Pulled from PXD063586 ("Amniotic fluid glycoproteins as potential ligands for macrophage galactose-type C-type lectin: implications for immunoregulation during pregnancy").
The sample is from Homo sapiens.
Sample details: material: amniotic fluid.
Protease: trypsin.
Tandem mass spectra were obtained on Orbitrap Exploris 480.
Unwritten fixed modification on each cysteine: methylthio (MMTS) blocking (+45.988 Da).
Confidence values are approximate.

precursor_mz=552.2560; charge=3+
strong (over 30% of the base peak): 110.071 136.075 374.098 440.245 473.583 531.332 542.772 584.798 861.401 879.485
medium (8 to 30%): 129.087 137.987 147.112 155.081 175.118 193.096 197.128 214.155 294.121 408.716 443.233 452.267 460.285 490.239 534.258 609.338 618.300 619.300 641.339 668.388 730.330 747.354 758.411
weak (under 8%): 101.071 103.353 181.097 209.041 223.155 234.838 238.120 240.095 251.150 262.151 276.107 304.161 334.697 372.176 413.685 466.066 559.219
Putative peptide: SCHLAM(ox)APNHAVVSR
Confidence: firm
Share of listed intensity explained: 39%
Bond coverage: 9 of 14
Protein: Lactotransferrin (LTF, P02788)
Position in protein: 607-621
Measured neutral mass: 1653.746 Da
Fragment matches: 110.071: immonium H, 175.118: y1, 209.041: a2, 262.151: y2, 334.697: y6 2+, 374.098: b3, 440.245: y8 2+, 460.285: y4, 473.583: y13 3+, 531.332: y5, 584.798: y11 2+, 609.338: y12-CH4SO 2+, 641.339: y12 2+, 668.388: y6, 879.485: y8